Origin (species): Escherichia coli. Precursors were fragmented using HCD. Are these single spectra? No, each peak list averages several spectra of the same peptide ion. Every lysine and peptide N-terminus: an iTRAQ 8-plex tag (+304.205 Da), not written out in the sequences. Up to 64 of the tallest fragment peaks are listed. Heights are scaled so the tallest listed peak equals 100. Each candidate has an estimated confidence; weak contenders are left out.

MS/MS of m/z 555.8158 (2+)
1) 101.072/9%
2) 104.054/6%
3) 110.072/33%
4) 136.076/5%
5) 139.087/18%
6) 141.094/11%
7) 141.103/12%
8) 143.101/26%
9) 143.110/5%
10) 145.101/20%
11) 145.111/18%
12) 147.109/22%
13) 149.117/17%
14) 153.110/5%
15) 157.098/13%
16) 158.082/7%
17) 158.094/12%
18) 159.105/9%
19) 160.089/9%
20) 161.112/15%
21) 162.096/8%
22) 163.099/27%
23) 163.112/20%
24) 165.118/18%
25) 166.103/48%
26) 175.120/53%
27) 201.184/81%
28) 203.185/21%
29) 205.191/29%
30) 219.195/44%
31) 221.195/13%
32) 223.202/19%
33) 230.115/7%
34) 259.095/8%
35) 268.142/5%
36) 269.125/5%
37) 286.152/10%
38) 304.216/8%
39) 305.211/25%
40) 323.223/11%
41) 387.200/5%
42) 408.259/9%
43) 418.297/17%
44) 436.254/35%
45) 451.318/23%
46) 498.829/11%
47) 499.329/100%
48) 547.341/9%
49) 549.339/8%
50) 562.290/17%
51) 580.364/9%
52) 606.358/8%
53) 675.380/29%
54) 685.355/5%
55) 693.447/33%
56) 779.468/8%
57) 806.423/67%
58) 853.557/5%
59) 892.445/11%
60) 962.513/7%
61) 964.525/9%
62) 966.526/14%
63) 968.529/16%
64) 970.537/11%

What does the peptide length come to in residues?
Residues: 7.

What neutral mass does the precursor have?
The expression (m/z − 1.00728) × 2 evaluates to 1109.617 Da.

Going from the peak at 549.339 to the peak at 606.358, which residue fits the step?
gap=57.019; residue=glycine (G); residue mass=57.021

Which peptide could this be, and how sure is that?
MLGTTQR, 0.98

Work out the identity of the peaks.
immonium Q = 101.072; immonium M = 104.054; y1-NH3 = 158.094; y1 = 175.120; y2-NH3 = 286.152; intact tag = 305.211; y3-NH3 = 387.200; a1 = 408.259; b1 = 436.254; b2 = 549.339; y5 = 562.290; b3 = 606.358; y6 = 675.380

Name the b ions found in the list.
b1, b2 and b3.

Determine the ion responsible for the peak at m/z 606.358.
m/z: 606.358 | Ion: b3 | Description: the first 3 residues (MLG), charge 1+